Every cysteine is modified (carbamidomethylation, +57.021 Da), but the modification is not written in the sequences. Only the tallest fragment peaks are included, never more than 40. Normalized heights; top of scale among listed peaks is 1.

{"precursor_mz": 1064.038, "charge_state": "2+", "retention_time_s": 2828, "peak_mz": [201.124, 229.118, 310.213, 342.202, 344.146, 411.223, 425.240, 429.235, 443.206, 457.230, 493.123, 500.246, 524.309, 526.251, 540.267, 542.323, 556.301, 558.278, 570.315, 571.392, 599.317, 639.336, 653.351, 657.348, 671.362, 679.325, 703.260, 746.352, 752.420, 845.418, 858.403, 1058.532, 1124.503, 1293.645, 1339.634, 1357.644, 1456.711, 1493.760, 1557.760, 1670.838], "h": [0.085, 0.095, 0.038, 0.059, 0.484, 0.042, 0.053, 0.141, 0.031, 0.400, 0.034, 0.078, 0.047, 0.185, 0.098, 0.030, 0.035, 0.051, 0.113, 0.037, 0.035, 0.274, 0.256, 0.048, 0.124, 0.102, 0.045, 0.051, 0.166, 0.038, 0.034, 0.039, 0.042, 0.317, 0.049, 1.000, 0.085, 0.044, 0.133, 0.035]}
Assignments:
a2+: 201.124
b2+: 229.118
LDI internal: 342.202
b3+: 344.146
a4+: 429.235
b4+: 457.230
y4+: 500.246
a5+: 542.323
b5+: 570.315
y5+: 599.317
b6-H2O+: 653.351
b6+: 671.362
y12++: 679.325
y6+: 746.352
b7-H2O+: 752.420
y7+: 845.418
y9+: 1058.532
y12-CH4SO+: 1293.645
y12-H2O+: 1339.634
y12+: 1357.644
y13+: 1456.711
y14-CH4SO+: 1493.760
y14+: 1557.760
y15+: 1670.838
Peptide matches:
- DLDIITVPSDNVVM[+15.9949]VHESK (99%)
PTMs: oxidation on M14
Theoretical neutral mass: 2126.0565 Da
Intensity explained: 78%
Cleavages seen: 11 of 18
From protein: Kinesin-like protein KIF2B (KIF2B, Q8N4N8)
Residues: 232-250
Precursor neutral mass: 2126.061 Da
Residues whose order the peaks leave open: D1-L2, P8-D10, N11-V12, H16-K19

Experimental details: The sample under study is from Homo sapiens. Cleavage enzyme: trypsin. Fragmentation = HCD.